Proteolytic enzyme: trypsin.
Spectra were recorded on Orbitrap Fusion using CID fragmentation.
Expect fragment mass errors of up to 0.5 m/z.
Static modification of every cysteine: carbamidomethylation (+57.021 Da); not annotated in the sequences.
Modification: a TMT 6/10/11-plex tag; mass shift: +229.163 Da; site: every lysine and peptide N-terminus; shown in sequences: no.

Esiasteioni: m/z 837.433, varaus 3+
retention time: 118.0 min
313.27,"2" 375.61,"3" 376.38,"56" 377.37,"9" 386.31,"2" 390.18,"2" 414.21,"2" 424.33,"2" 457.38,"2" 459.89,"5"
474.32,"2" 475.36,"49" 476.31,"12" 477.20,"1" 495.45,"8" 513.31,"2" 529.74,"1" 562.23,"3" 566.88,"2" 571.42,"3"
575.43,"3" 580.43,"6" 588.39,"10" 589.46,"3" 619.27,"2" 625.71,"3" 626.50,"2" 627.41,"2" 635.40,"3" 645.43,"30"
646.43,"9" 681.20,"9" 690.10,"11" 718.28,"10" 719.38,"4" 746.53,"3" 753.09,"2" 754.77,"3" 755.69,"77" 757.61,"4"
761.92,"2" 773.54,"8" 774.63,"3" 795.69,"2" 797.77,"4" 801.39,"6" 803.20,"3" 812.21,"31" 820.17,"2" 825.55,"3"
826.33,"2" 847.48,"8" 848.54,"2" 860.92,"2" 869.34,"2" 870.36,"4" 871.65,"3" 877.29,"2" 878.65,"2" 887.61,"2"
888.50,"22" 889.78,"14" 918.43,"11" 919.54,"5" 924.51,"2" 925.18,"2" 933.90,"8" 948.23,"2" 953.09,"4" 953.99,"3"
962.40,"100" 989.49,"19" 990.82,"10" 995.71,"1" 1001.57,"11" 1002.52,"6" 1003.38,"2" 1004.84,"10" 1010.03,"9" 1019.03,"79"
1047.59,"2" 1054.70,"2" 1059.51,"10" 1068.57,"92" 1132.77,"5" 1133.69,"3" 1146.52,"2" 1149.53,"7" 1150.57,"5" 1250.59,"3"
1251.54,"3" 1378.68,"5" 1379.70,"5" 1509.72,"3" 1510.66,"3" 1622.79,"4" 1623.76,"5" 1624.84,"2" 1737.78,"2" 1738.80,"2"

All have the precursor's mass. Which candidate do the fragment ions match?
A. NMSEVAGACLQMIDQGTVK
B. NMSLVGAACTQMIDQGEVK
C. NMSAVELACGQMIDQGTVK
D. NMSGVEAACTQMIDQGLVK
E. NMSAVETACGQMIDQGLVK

It is D, NMSGVEAACTQMIDQGLVK.

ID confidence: firm, 99%
Explained peaks:
  376.38 y1 +K
  475.36 y2 +V
  588.39 y3 +L
  645.43 y4 +G
  773.54 y5 +Q
  888.50 y6 +D
  1001.57 y7 +I
  1132.77 y8 +M
  562.23 b3 +NMS
  619.27 b4 +G
  718.28 b5 +V
  847.48 b6 +E
  918.43 b7 +A
  989.49 b8 +A
  1149.53 b9 +C
  575.43 b9 2+
  1250.59 b10 +T
  625.71 b10 2+
  1378.68 b11 +Q
  690.10 b11 2+
  1509.72 b12 +M
  755.69 b12 2+
  1622.79 b13 +I
  812.21 b13 2+
  1737.78 b14 +D
  933.90 b15 2+ +Q
  962.40 b16 2+ +G
  571.42 y3-NH3
  627.41 y4-H2O
  953.09 b16-H2O 2+
  377.37 y1 M+1
  476.31 y2 M+1
  589.46 y3 M+1
  646.43 y4 M+1
  719.38 b5 M+1
  774.63 y5 M+1
  848.54 b6 M+1
  919.54 b7 M+1
  1002.52 y7 M+1
  1133.69 y8 M+1
  1150.57 b9 M+1
  1379.70 b11 M+1
  1510.66 b12 M+1
  1623.76 b13 M+1
  1738.80 b14 M+1